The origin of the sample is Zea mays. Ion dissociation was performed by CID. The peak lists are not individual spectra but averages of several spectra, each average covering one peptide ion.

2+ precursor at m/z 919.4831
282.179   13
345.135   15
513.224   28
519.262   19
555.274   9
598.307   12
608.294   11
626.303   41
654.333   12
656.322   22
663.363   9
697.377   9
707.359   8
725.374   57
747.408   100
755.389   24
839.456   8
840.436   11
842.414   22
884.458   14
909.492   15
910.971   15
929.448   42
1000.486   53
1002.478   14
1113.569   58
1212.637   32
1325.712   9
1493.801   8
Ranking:
* ASGEPALVLASSVHC(+57.02)ALR (secure, 99%)
PTMs: carbamidomethylation on C15 | Explained intensity: 90%
Ions assigned:
282.179   13 int. PAL
345.135   15 b4
513.224   28 b6
519.262   19 y4
555.274   9 none
598.307   12 y11-NH3^2+
608.294   11 b7-H2O
626.303   41 b7
654.333   12 none
656.322   22 y5
663.363   9 y12^2+
697.377   9 a8
707.359   8 b8-H2O
725.374   57 b8
747.408   100 y14^2+
755.389   24 y6
839.456   8 none
840.436   11 y16^2+
842.414   22 y7
884.458   14 none
909.492   15 b10
910.971   15 none
929.448   42 y8
1000.486   53 y9
1002.478   14 none
1113.569   58 y10
1212.637   32 y11
1325.712   9 y12
1493.801   8 y14